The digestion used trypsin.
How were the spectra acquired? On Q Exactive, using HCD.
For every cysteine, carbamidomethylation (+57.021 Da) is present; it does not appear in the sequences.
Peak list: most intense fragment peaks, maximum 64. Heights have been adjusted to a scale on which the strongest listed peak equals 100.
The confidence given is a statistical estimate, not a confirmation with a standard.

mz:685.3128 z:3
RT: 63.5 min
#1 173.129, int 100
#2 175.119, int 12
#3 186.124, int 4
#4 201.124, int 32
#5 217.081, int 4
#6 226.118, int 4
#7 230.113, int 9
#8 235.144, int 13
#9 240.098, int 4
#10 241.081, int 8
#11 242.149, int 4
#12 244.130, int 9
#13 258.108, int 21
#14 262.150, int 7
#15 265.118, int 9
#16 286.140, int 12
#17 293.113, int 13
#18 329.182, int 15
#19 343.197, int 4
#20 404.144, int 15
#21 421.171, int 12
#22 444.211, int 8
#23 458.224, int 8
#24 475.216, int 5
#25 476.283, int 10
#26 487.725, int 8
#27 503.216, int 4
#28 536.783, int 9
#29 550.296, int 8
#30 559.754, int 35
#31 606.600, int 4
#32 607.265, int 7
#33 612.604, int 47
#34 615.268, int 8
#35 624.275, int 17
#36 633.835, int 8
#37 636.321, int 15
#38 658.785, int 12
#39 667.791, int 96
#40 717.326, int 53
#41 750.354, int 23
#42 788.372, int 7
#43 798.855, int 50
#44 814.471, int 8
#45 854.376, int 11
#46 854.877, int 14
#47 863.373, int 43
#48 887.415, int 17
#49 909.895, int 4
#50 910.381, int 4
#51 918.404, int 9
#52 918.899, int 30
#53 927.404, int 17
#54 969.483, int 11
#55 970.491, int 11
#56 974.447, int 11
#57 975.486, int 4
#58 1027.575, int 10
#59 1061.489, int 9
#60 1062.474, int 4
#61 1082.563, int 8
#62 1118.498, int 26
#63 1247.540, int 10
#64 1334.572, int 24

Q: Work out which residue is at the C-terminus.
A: Arginine (R).

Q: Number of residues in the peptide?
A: 18 residues in total.

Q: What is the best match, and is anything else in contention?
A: SLQEYVSEGSSHNCTLSR
Est. probability: 99%
Lower-ranked matches: n/a

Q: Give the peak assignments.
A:
m/z 175.119: y1 +R
m/z 262.150: y2 +S
m/z 476.283: y4 +TL
m/z 750.354: y6 +NC
m/z 887.415: y7 +H
m/z 444.211: y7++
m/z 974.447: y8 +S
m/z 487.725: y8++
m/z 1061.489: y9 +S
m/z 1118.498: y10 +G
m/z 559.754: y10++
m/z 1247.540: y11 +E
m/z 624.275: y11++
m/z 1334.572: y12 +S
m/z 667.791: y12++
m/z 717.326: y13++ +V
m/z 798.855: y14++ +Y
m/z 863.373: y15++ +E
m/z 927.404: y16++ +Q
m/z 201.124: b2 +SL
m/z 329.182: b3 +Q
m/z 458.224: b4 +E
m/z 615.268: y11-H2O++
m/z 658.785: y12-H2O++
m/z 854.376: y15-H2O++
m/z 918.899: y16-NH3++
m/z 1062.474: b10-H2O
m/z 173.129: a2
m/z 217.081: int(SE)
m/z 230.113: int(QE-CO)
m/z 240.098: int(QE-H2O)
m/z 242.149: int(LQ)
m/z 258.108: int(QE)
m/z 265.118: int(EY-CO)
m/z 293.113: int(EY)
m/z 421.171: int(QEY)
m/z 854.877: y15-H2O++ 13C